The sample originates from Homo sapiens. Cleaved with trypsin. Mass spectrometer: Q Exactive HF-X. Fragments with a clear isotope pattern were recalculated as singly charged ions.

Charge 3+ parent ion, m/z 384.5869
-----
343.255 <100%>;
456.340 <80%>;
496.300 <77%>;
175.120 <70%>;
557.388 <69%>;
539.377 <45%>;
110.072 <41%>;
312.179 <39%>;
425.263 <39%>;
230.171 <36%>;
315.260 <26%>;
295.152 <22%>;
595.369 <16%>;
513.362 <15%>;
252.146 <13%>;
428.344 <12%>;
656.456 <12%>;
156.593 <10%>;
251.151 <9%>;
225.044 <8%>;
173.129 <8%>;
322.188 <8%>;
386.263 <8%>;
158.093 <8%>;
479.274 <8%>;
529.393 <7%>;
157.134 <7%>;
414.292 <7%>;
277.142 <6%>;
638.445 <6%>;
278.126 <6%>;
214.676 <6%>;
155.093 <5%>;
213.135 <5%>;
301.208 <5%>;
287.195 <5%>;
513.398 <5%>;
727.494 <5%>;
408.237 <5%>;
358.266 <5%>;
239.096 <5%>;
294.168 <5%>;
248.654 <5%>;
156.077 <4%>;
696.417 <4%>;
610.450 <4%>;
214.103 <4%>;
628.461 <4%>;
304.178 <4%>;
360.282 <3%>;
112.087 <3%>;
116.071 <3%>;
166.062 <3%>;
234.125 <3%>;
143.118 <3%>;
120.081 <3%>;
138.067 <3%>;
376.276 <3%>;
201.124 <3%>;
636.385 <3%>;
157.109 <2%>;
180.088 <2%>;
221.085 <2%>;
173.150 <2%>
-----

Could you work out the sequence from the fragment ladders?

The precursor at m/z 384.5869, charge 3+, has a neutral mass of 1150.739 Da.

In the y series, reading runs from the C-terminus and begins at water plus a proton (19.018):
y1 175.120: +156.102 = R
y2 312.179: +137.059 = H
y3 425.263: +113.084 = L/I
y4 496.300: +71.037 = A
y5 595.369: +99.069 = V
y6 696.417: +101.048 = T
Mass difference, last y ion to MH+: 455.33 = perhaps L/I + L/I, after taking off the terminal +229.16

b series, reading in from the N-terminus, initial value a proton (1.007):
b1 343.255: +342.248 = L/I with the terminal +229.16
b2 456.340: +113.085 = L/I
b3 557.388: +101.048 = T
b4 656.456: +99.068 = V
b5 727.494: +71.038 = A
Last b -> MH+ - H2O (whole peptide): 406.24 = an unassigned stretch

Result: [+229.1629]-LITVALHR, 1150.739 Da (calculated). Telling L from I takes more than these masses.

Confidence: 99%
Peaks accounted for:
ion	m/z
y1	175.120
y2	312.179
y2^2+	156.593
y3	425.263
y3^2+	213.135
y4	496.300
y4^2+	248.654
y5	595.369
y6	696.417
b1	343.255
b2	456.340
b3	557.388
b4	656.456
b5	727.494
y1-H2O	157.109
y1-NH3	158.093
y2-H2O	294.168
y2-NH3	295.152
y3-NH3	408.237
y4-NH3	479.274
b3-H2O	539.377
b4-H2O	638.445
a1	315.260
a2	428.344
a3	529.393
a4	628.461
TV-CO internal	173.129
TV internal	201.124
LH internal	251.151
ALH internal	322.188
imm H	110.072
imm R-NH3	112.087
intact tag	230.171